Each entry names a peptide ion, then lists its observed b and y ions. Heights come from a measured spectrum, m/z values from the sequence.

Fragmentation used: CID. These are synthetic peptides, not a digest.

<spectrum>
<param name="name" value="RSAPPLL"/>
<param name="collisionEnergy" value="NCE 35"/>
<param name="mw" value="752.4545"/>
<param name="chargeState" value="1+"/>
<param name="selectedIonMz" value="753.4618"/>
<mz_array>244.140 245.186 315.178 342.239 412.230 439.292 509.283 510.329 597.361 622.367</mz_array>
<intensity_array>7 2 17 8 1 100 4 8 1 38</intensity_array>
<ion>"b2" "y2" "b3" "y3" "b4" "y4" "b5" "y5" "y6" "b6"</ion>
</spectrum>

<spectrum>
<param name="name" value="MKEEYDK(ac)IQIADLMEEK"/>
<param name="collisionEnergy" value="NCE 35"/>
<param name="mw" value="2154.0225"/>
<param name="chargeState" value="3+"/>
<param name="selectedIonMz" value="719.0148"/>
<mz_array>260.143 268.623 276.155 325.165 341.149 389.185 405.198 418.197 474.739 483.715 518.228 536.238 538.768 540.258 595.310 604.287 649.323 660.829 680.363 681.291 696.347 737.877 753.861 764.349 796.318 810.403 819.408 835.387 875.923 883.930 940.444 948.471 966.424 1004.966 1012.498 1076.529 1079.508 1189.613 1207.566 1320.650</mz_array>
<intensity_array>4 1 5 1 2 3 10 1 10 6 7 20 16 28 21 49 18 76 13 23 46 3 15 54 7 13 7 100 13 3 15 78 20 6 3 41 27 4 9 1</intensity_array>
<ion>"b2" "y4^2" "y2" "y5^2" "b5^2" "b3" "y3" "y7^2" "y8^2" "b7^2" "b4" "y4" "y9^2" "b8^2" "y10^2" "b9^2" "y5" "b10^2" "y11^2" "b5" "b11^2" "y12^2" "b12^2" "y6" "b6" "b13^2" "y13^2" "y7" "b14^2" "y14^2" "b15^2" "y8" "b7" "b16^2" "y16^2" "y9" "b8" "y10" "b9" "b10"</ion>
</spectrum>

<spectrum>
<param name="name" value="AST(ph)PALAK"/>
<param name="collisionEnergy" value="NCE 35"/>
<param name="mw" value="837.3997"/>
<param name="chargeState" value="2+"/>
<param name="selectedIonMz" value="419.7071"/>
<mz_array>147.113 159.076 201.639 218.150 250.166 331.234 340.090 340.673 384.189 402.271 437.143 499.324 508.180 621.264 680.338 692.302 767.370</mz_array>
<intensity_array>12 14 3 10 3 9 44 11 34 49 2 100 6 3 32 9 7</intensity_array>
<ion>"y1" "b2" "y4^2" "y2" "y5^2" "y3" "b3" "y6^2" "y7^2" "y4" "b4" "y5" "b5" "b6" "y6" "b7" "y7"</ion>
</spectrum>

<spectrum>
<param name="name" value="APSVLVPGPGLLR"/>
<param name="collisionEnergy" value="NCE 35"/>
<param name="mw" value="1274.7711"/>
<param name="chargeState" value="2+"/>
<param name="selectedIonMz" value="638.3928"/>
<mz_array>256.129 355.198 468.282 555.361 567.350 602.874 612.383 664.403 709.436 721.424 808.504 921.588 1020.656 1107.688</mz_array>
<intensity_array>1 5 12 2 57 4 4 2 100 1 28 18 2 3</intensity_array>
<ion>"b3" "b4" "b5" "y5" "b6" "y12^2" "y6" "b7" "y7" "b8" "y8" "y9" "y10" "y11"</ion>
</spectrum>

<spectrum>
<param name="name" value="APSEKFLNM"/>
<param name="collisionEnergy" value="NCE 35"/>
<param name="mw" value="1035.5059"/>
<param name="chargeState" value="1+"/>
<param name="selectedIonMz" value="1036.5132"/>
<mz_array>385.172 513.267 524.254 652.349 660.335 773.419 781.391 868.423 887.462 965.476</mz_array>
<intensity_array>7 27 1 14 33 100 15 20 75 7</intensity_array>
<ion>"b4" "b5" "y4" "y5" "b6" "b7" "y6" "y7" "b8" "y8"</ion>
</spectrum>

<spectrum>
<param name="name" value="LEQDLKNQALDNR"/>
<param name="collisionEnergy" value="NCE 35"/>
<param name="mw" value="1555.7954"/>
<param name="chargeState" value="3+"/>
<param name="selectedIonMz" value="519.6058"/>
<mz_array>243.134 259.140 289.162 371.193 404.189 415.709 479.757 485.254 486.219 536.299 577.314 588.310 593.812 599.304 634.828 657.842 722.363 727.398 841.441</mz_array>
<intensity_array>16 1 30 4 11 3 9 8 5 10 2 10 21 7 10 100 10 3 1</intensity_array>
<ion>"b2" "y4^2" "y2" "b3" "y3" "y7^2" "y8^2" "b8^2" "b4" "y9^2" "b10^2" "y5" "y10^2" "b5" "b11^2" "y11^2" "y12^2" "b6" "b7"</ion>
</spectrum>

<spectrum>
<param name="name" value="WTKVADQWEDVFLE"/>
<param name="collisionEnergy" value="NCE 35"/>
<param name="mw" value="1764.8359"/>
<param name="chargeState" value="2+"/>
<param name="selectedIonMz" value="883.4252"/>
<mz_array>261.145 288.134 408.213 415.214 416.229 507.281 508.253 515.298 586.335 622.308 630.288 679.822 701.362 739.862 751.351 753.357 790.386 809.899 829.420 937.430 1015.500 1065.489 1144.542 1180.516 1251.553 1259.569 1350.621 1358.638 1478.716 1505.706</mz_array>
<intensity_array>17 2 22 2 5 8 3 13 17 6 7 6 28 25 22 35 10 100 36 16 13 13 19 7 5 13 4 74 4 31</intensity_array>
<ion>"y2" "b2" "y3" "b7^2" "b3" "y4" "b8^2" "b4" "b5" "y5" "b10^2" "b11^2" "b6" "y12^2" "y6" "b12^2" "y13^2" "b13^2" "b7" "y7" "b8" "y8" "b9" "y9" "y10" "b10" "y11" "b11" "y12" "b12"</ion>
</spectrum>

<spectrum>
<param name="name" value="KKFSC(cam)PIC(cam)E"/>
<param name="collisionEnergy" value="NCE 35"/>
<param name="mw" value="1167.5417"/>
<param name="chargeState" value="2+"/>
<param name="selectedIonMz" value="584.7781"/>
<mz_array>246.152 257.197 308.091 374.694 404.266 421.175 431.236 491.298 511.252 518.228 520.731 651.328 678.259 748.381 765.291 861.465 912.359 1021.496 1040.454</mz_array>
<intensity_array>3 5 57 2 8 3 7 8 69 52 23 47 14 3 8 100 12 14 21</intensity_array>
<ion>"b4^2" "b2" "y2" "b6^2" "b3" "y3" "b7^2" "b4" "b8^2" "y4" "y8^2" "b5" "y5" "b6" "y6" "b7" "y7" "b8" "y8"</ion>
</spectrum>

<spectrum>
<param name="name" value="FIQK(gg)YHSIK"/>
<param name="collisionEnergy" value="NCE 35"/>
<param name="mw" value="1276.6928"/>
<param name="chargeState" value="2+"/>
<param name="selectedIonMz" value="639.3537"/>
<mz_array>242.648 260.197 261.160 347.229 389.218 466.243 484.288 509.277 566.301 631.356 647.351 794.420 889.489 931.478 1017.548 1018.510 1130.632 1131.595</mz_array>
<intensity_array>4 8 15 44 17 15 48 59 43 100 36 23 76 58 78 37 2 44</intensity_array>
<ion>"y4^2" "y2" "b2" "y3" "b3" "b6^2" "y4" "y7^2" "b8^2" "b4" "y5" "b5" "y6" "b6" "y7" "b7" "y8" "b8"</ion>
</spectrum>

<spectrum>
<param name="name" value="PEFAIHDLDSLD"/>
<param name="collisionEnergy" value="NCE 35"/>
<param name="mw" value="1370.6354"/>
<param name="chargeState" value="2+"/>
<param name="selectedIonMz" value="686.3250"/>
<mz_array>227.103 247.129 334.161 374.171 405.693 407.682 445.208 449.188 462.235 464.225 499.743 519.748 558.292 562.272 563.264 573.277 619.806 637.799 677.299 695.351 810.378 814.358 923.462 927.442 998.479 1038.489 1125.521 1145.547 1238.605</mz_array>
<intensity_array>7 7 5 5 3 1 7 3 6 1 6 24 16 7 41 16 73 8 100 10 10 22 15 10 8 18 21 13 1</intensity_array>
<ion>"b2" "y2" "y3" "b3" "b7^2" "y7^2" "b4" "y4" "b8^2" "y8^2" "y9^2" "b9^2" "b5" "y5" "b10^2" "y10^2" "b11^2" "y11^2" "y6" "b6" "b7" "y7" "b8" "y8" "y9" "b9" "b10" "y10" "b11"</ion>
</spectrum>

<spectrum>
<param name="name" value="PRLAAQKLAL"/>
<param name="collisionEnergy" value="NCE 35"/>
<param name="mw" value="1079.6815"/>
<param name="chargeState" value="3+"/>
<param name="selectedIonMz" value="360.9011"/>
<mz_array>132.102 203.139 219.645 254.161 255.163 286.692 316.223 319.193 322.211 367.245 383.240 438.282 439.782 444.318 475.301 492.322 509.319 572.377 637.378 643.414</mz_array>
<intensity_array>12 5 12 5 17 7 2 8 9 3 3 15 14 18 100 4 11 16 4 5</intensity_array>
<ion>"y1" "y2" "b4^2" "b2" "b5^2" "y5^2" "y3" "b6^2" "y6^2" "b3" "b7^2" "b4" "b8^2" "y4" "b9^2" "y9^2" "b5" "y5" "b6" "y6"</ion>
</spectrum>

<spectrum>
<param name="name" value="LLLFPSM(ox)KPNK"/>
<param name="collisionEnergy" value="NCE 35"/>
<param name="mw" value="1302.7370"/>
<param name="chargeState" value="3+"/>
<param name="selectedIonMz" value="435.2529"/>
<mz_array>227.175 340.259 409.215 482.750 539.292 595.834 817.424</mz_array>
<intensity_array>12 1 5 11 100 7 1</intensity_array>
<ion>"b2" "b3" "y7^2" "y8^2" "y9^2" "y10^2" "y7"</ion>
</spectrum>

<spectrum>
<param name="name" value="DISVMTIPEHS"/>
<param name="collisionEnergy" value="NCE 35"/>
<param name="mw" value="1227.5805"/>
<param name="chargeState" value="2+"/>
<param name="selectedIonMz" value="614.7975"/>
<mz_array>229.118 316.150 415.219 469.204 500.742 546.259 557.284 562.276 582.288 647.307 683.336 760.391 814.376 913.445 1000.477</mz_array>
<intensity_array>7 4 4 78 19 11 15 100 22 7 11 33 22 7 11</intensity_array>
<ion>"b2" "b3" "b4" "y4" "y9^2" "b5" "y10^2" "b10^2" "y5" "b6" "y6" "b7" "y7" "y8" "y9"</ion>
</spectrum>